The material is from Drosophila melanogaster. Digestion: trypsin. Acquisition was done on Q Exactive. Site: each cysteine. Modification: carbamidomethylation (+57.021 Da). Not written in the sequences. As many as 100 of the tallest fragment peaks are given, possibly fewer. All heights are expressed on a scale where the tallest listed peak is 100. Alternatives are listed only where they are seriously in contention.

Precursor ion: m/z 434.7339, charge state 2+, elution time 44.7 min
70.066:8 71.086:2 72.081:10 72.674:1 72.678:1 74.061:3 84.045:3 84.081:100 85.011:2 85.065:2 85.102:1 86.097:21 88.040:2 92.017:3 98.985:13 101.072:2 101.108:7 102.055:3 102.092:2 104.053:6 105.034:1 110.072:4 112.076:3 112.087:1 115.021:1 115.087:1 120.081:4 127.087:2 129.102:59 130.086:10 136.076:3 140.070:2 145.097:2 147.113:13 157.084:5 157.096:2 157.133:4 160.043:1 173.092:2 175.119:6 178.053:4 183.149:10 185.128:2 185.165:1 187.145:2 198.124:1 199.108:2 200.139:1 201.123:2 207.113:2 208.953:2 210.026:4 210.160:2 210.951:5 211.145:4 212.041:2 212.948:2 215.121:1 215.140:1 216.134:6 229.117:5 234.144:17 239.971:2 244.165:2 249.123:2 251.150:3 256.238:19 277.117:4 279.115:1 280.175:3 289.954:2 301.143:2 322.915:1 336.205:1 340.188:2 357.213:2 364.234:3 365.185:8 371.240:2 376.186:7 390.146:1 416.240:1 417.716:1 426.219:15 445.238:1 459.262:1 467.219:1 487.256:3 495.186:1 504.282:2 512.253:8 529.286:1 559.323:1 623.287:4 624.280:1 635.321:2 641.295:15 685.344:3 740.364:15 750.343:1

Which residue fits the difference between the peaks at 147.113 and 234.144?
The distance between the peaks is 87.031, which fits the residue mass of serine (S), 87.032.

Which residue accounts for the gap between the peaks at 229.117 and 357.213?
The spacing of 128.096 matches lysine (K), whose residue mass is 128.095.

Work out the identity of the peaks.
y(1)+ at 147.113, y(2)+ at 234.144, y(3)+ at 365.185, y(4)+ at 512.253, b(2)+ at 229.117, b(3)+ at 357.213, b(4)+ at 504.282, b(5)+ at 635.321, y(1)-H2O+ at 129.102, y(1)-NH3+ at 130.086, y(2)-H2O+ at 216.134, b(3)-NH3+ at 340.188, b(4)-NH3+ at 487.256, a(1)+ at 88.040, a(2)+ at 201.123, p-NH3++ at 426.219, K-NH3 immonium at 84.081, L/I immonium at 86.097, K immonium at 101.108, M immonium at 104.053, F immonium at 120.081

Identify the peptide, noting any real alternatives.
DLKFMSK
How sure: 0.98

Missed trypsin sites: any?
1 missed, following K3.

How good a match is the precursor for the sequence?
The calculated m/z equals 434.7335; accordingly, the error equals +0.9 ppm.